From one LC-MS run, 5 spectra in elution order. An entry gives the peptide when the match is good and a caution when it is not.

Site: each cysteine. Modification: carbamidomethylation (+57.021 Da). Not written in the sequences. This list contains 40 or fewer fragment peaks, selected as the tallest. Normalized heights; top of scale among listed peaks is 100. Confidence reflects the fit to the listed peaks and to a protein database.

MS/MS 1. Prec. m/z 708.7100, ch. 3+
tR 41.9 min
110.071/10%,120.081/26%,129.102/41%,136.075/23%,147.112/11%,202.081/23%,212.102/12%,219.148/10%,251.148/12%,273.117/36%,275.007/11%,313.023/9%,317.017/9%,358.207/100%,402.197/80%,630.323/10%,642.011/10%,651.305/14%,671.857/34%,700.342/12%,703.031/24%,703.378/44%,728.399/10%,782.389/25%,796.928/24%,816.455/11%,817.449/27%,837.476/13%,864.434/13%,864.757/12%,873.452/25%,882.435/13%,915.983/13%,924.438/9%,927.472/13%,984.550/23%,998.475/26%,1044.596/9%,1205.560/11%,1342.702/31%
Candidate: SNAMKHLPNFFYKGQLTK
Posterior probability: 0.90
From protein: tRNA (guanine-N(7)-)-methyltransferase (METTL1, Q9UBP6) | Position in protein: 139-156 | Measured neutral mass: 2123.108 Da
Peak labels: 110.071 is immonium H, 120.081 is immonium F, 129.102 is y1-H2O, 136.075 is immonium Y, 147.112 is y1, 202.081 is b2, 273.117 is b3, 651.305 is b6-H2O, 671.857 is y11^2+, 703.031 is precursor-NH3^3+, 728.399 is y12^2+, 782.389 is b7, 796.928 is y13^2+, 837.476 is y7, 882.435 is b15^2+, 984.550 is y8, 1342.702 is y11

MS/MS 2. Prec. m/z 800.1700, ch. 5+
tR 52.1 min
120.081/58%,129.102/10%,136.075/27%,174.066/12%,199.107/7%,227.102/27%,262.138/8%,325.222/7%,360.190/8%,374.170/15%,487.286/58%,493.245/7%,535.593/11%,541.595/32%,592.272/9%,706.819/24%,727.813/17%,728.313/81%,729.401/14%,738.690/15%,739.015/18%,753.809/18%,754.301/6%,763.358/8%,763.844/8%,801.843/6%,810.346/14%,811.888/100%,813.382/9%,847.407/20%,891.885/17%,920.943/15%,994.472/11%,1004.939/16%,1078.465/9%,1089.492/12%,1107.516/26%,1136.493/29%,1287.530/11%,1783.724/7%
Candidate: YPVKPEEM[Oxidation]DWSELYPEFFAPLTQNQSHDDPKDK
Posterior probability: 0.90
From protein: tRNA (guanine-N(7)-)-methyltransferase (METTL1, Q9UBP6) | Position in protein: 37-69 | Measured neutral mass: 3995.814 Da
Peak labels: 120.081 is immonium F, 129.102 is y1-H2O, 136.075 is immonium Y, 199.107 is PE-CO internal, 227.102 is PE internal, 262.138 is y2, 325.222 is PVK internal, 360.190 is b3, 374.170 is PEF internal, 487.286 is y4, 541.595 is y14^3+, 592.272 is y10^2+, 706.819 is y12^2+, 738.690 is y19^3+, 763.358 is y13^2+, 811.888 is y14^2+, 847.407 is y15^2+, 920.943 is y16^2+, 994.472 is y17^2+, 1107.516 is y19^2+

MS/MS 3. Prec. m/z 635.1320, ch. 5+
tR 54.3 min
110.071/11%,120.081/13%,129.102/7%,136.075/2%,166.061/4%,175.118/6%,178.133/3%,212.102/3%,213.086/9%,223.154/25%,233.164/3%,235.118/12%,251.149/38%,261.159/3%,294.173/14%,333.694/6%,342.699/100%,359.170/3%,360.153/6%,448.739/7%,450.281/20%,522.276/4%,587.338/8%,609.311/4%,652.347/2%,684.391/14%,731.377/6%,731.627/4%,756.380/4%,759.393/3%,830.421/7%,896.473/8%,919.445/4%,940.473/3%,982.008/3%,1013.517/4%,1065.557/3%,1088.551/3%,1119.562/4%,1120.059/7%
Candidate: HLPNFFYKGQLTKM[Oxidation]FFLFPDPHFKR
Posterior probability: 0.90
From protein: tRNA (guanine-N(7)-)-methyltransferase (METTL1, Q9UBP6) | Position in protein: 144-168 | Measured neutral mass: 3170.624 Da
Peak labels: 110.071 is immonium H, 120.081 is immonium F, 136.075 is immonium Y, 175.118 is y1, 212.102 is PN internal, 213.086 is PD internal, 223.154 is a2, 233.164 is FL-CO internal, 235.118 is PH internal, 251.149 is b2, 261.159 is FL internal, 294.173 is y4^2+, 342.699 is y5^2+, 359.170 is PNF internal, 360.153 is FPD internal, 448.739 is y7^2+, 450.281 is y3, 522.276 is y8^2+, 587.338 is y4, 609.311 is b5, 652.347 is y10^2+, 684.391 is y5, 756.380 is b6, 759.393 is b18^3+, 896.473 is y7, 919.445 is b7

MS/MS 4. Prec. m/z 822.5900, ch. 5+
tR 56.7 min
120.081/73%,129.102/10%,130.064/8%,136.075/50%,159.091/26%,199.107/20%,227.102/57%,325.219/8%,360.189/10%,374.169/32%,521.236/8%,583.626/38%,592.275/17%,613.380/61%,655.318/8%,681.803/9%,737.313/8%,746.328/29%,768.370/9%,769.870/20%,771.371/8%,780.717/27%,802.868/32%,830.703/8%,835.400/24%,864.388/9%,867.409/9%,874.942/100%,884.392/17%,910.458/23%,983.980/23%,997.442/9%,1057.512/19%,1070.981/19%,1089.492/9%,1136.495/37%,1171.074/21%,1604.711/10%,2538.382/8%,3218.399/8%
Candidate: YPVKPEEMDWSELYPEFFAPLTQNQSHDDPKDKK
Posterior probability: 0.60
Measured neutral mass: 4107.914 Da
Peak labels: 120.081 is immonium F, 129.102 is y1-H2O, 136.075 is immonium Y, 159.091 is immonium W, 360.189 is b3, 374.169 is PEF internal, 521.236 is PEFF internal, 592.275 is PEFFA internal, 681.803 is b11^2+, 737.313 is b12-H2O^2+, 746.328 is b12^2+, 802.868 is b13^2+, 867.409 is y15-NH3^2+, 884.392 is b14^2+, 997.442 is b16^2+, 1070.981 is b17^2+, 1089.492 is b9, 1604.711 is b13

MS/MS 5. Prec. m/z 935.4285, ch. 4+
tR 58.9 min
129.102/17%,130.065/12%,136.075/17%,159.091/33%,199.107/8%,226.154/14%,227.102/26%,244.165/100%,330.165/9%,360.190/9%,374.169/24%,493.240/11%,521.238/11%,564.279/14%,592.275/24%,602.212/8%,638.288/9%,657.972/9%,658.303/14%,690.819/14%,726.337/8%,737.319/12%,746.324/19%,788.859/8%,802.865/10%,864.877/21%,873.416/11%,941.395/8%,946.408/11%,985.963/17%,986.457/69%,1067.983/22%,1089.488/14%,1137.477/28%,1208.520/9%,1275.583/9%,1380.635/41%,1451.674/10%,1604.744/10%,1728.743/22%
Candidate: YPVKPEEMDWSELYPEFFAPLTQN[Deamidated]QSHDDPK
Posterior probability: 0.50
Other possibilities: YPVKPEEMDWSELYPEFFAPLTQNQ[Deamidated]SHDDPK (confidence 0.35)
From protein: tRNA (guanine-N(7)-)-methyltransferase (METTL1, Q9UBP6) | Position in protein: 37-67 | Measured neutral mass: 3737.685 Da
Peak labels (first sequence): 129.102 is y1-H2O, 136.075 is immonium Y, 159.091 is immonium W, 199.107 is PE-CO internal, 226.154 is y2-H2O, 227.102 is PE internal, 244.165 is y2, 330.165 is SEL internal, 360.190 is b3, 374.169 is PEF internal, 521.238 is PEFF internal, 592.275 is PEFFA internal, 602.212 is PEEMD internal, 638.288 is b10^2+, 657.972 is y17^3+, 658.303 is y17^3+ iso1, 690.819 is y12^2+, 726.337 is y13^2+, 737.319 is b12-H2O^2+, 746.324 is b12^2+, 802.865 is b13^2+, 873.416 is y15^2+, 941.395 is y8, 986.457 is y17^2+, 1067.983 is y18^2+, 1089.488 is b9, 1275.583 is b10, 1380.635 is y12, 1451.674 is y13, 1604.744 is b13

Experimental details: Species of origin: Homo sapiens. Proteins were subjected to digestion with trypsin. Peptide fragmentation: HCD.